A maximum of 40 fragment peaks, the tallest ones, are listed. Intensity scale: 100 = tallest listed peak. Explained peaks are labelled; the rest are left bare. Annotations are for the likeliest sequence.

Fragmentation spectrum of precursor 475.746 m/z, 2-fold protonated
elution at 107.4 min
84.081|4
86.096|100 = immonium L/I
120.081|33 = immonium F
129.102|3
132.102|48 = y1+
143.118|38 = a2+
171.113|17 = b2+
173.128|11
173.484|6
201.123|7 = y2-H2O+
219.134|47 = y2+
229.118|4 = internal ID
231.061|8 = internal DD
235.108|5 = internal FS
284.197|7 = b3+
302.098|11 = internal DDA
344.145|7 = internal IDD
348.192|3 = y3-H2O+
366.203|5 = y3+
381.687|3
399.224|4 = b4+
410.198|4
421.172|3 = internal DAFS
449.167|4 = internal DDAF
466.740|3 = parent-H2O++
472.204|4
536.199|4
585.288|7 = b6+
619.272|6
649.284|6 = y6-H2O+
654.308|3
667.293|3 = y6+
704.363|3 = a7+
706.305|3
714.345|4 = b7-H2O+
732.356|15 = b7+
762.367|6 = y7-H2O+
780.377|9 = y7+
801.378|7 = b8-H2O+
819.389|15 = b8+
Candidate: GLIDDAFSL (near certain)
Modifications: none | Molecular formula: C43H67N9O15 | Monoisotopic mass: 949.4757 Da | Explained intensity: 90% | Cleavages seen: 6 of 8 | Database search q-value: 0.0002 | From protein: Thyrotropin-releasing hormone-degrading ectoenzyme (TRHDE, Q9UKU6) | Protein's organism: Homo sapiens | Residues the ladder does not order: G1-L2, D5-A6

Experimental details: The sample comes from Homo sapiens. Sample details: run type: fraction series; strain: SK-N-MC expressing HLA-A*02:01; material: cells; health: Ewing sarcoma; treatment: interferon gamma; dose: 100 IU/mL; time: 24 h; extract: HLA class I peptides (bb7.2 immunoprecipitation); fraction: 4. Protease treatment was omitted before the peptides were measured. For these measurements the instrument was Orbitrap Fusion and fragmentation was done by HCD.